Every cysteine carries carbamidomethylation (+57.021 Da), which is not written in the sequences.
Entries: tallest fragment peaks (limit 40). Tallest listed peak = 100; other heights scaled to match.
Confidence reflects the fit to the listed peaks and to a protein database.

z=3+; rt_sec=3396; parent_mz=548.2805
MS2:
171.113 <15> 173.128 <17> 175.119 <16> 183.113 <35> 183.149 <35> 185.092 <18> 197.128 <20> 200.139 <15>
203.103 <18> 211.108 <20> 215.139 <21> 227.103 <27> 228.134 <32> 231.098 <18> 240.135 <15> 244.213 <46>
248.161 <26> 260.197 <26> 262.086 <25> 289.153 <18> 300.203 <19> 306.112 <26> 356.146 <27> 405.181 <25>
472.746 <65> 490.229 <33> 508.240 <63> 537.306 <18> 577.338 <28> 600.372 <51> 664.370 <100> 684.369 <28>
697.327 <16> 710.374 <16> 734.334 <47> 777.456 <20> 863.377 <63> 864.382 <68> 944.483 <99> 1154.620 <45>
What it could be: {"LNTCPLPHDSIFTK": 0.90}
Modified residues: only the fixed ones
Elemental formula: C73H115N19O22S
Calculated mass: 1641.8185 Da
Precursor mass error: +0.7 ppm
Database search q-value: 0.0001
From protein: Protein SCAI (EHI_186790, C4LVP6)
Location: 399-412
Stretches of unproven order: L1-N2, T3-C4, P5-L6, P7-H8, D9-F12, T13-K14
Assigned peaks: y2 (248.161), y6 (710.374), y8 (944.483), y8²⁺ (472.746), y10 (1154.620), b2 (228.134), y5-H2O (577.338), b2-NH3 (211.108), a2 (200.139), int. PHDSIF (697.327)
Looks chimeric with: KEYSPEEISAM[Oxidation]VIK (3+), giving y2 (260.197), b4 (508.240), y6 (664.370), b6 (734.334), y7 (777.456), b7 (863.377)

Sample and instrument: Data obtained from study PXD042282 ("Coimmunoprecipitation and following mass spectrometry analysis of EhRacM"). Sample: Entamoeba histolytica HM-1:IMSS. Sample details: strain: HM-1:IMSS; material: trophozoites; genotype: HA-EhRacM overexpression; treatment: DSP crosslinking; medium: BIS medium; extract: anti-HA co-immunoprecipitation eluate. enzyme=trypsin. Mass spectrometer used: Orbitrap Fusion Lumos.